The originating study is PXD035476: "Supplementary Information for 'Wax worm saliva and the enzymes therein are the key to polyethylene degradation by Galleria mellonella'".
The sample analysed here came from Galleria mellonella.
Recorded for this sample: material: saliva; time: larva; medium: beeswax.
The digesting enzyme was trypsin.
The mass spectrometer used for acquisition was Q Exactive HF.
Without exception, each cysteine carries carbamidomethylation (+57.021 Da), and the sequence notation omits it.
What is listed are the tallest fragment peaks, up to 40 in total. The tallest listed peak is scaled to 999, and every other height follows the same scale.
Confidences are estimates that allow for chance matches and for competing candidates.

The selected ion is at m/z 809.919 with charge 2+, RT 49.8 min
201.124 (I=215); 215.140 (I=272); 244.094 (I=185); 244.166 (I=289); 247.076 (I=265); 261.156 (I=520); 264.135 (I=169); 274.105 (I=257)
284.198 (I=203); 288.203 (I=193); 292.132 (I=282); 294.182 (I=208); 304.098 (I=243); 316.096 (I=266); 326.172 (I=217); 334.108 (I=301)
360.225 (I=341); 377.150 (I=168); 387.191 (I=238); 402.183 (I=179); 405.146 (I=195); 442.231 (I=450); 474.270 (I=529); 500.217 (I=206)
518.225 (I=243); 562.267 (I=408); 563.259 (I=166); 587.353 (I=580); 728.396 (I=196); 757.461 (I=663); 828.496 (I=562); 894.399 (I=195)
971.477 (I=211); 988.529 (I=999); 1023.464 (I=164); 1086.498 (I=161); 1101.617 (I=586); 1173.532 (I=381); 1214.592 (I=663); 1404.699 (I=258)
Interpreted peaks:
y3 +GGK 261.156
y4 +V 360.225
y5 +N 474.270
y6 +L 587.353
y8 +GI 757.461
y9 +A 828.496
y10 +C 988.529
y11 +L 1101.617
y14 +DGM 1404.699
b2 +IT 215.140
b4 +DG 387.191
b5 +M 518.225
b5-H2O 500.217
int TDG 274.105
int GIL 284.198
int DGM 304.098
int LCAG 402.183
int TDGM 405.146
Hits:
1. ITDGMLCAGILNVGGK (99%)
Modified residues: only the fixed ones
Molecular formula: C68H119N19O22S2
Monoisotopic mass: 1617.8218 Da
Backbone bonds with an ion: 10 of 15
Source protein: Transmembrane protease serine 9-like (LOC113512644, A0ABM3MY30)